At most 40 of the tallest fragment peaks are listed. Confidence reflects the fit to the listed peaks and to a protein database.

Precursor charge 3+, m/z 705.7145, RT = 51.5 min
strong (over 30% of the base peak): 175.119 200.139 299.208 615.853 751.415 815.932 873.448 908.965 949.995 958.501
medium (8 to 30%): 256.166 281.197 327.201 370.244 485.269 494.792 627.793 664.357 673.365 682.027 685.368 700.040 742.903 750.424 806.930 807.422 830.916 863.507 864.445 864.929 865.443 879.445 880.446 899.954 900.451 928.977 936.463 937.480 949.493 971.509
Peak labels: 175.119 = y1; 494.792 = y8++; 615.853 = y10++; 673.365 = y11++; 751.415 = y13++; 815.932 = y14++; 873.448 = y15++; 908.965 = y16++; 958.501 = y17++; 200.139 = b2; 299.208 = b3; 370.244 = b4; 485.269 = b5; 664.357 = y11-H2O++; 742.903 = y13-NH3++; 806.930 = y14-H2O++; 807.422 = y14-NH3++; 864.445 = y15-H2O++; 864.929 = y15-NH3++; 899.954 = y16-H2O++; 900.451 = y16-NH3++; 949.493 = y17-H2O++; 949.995 = y17-NH3++; 281.197 = b3-H2O; 700.040 = p-NH3+++
Candidate: AKVADEGVDLEYGARPLRR, 99%
Modified residues: none
Formula: C91H151N29O29
Monoisotopic mass: 2114.1232 Da
Explained intensity: 79%
Bonds covered: 9 of 18
Species: Bacillus atrophaeus

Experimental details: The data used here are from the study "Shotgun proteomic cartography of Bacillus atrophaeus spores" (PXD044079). Sample source (organism): Bacillus atrophaeus ATCC 9372. Recorded for this sample: strain: ATCC 9372; material: spores; extract: SDS-PAGE single band, trypsin digest. The proteins had been digested by trypsin. Acquisition was done on Q Exactive HF.